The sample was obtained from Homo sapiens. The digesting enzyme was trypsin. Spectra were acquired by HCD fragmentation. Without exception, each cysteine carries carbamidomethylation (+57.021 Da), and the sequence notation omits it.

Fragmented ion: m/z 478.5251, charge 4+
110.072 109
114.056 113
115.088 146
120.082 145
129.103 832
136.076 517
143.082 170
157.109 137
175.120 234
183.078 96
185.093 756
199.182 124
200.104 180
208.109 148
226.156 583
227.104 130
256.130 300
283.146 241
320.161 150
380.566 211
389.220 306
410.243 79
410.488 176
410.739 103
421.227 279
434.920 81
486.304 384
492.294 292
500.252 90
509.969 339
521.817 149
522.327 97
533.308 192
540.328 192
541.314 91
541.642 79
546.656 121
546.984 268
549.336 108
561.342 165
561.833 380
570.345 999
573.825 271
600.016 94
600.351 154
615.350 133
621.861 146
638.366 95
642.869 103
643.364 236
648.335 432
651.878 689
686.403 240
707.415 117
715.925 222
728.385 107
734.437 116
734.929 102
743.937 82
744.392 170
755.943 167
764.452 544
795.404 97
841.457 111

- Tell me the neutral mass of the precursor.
  In daltons, 1910.071, from (m/z − 1.00728) × 4.

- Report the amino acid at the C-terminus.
  Arginine (R)

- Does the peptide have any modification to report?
  Yes, the following: acetylation on the N-terminus.

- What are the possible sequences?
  {"(ac)-AAAQPKYPAGATARRLAR": "confident, 99%"}

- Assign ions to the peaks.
  175.12 -> y1; 486.30 -> y9++; 521.82 -> y10++; 570.35 -> y11++; 380.57 -> y11+++; 651.88 -> y12++; 434.92 -> y12+++; 715.93 -> y13++; 764.45 -> y14++; 509.97 -> y14+++; 600.02 -> y17+++; 114.06 -> b1; 185.09 -> b2; 256.13 -> b3; 157.11 -> y1-H2O; 561.34 -> y11-H2O++; 561.83 -> y11-NH3++; 642.87 -> y12-H2O++; 643.36 -> y12-NH3++; 707.42 -> y13-NH3++; 755.94 -> y14-NH3++; 115.09 -> int AA-CO; 143.08 -> int AA; 200.10 -> int AQ; 226.16 -> int PK; 389.22 -> int PKY; 136.08 -> immonium Y; 600.35 -> y17+++ M+1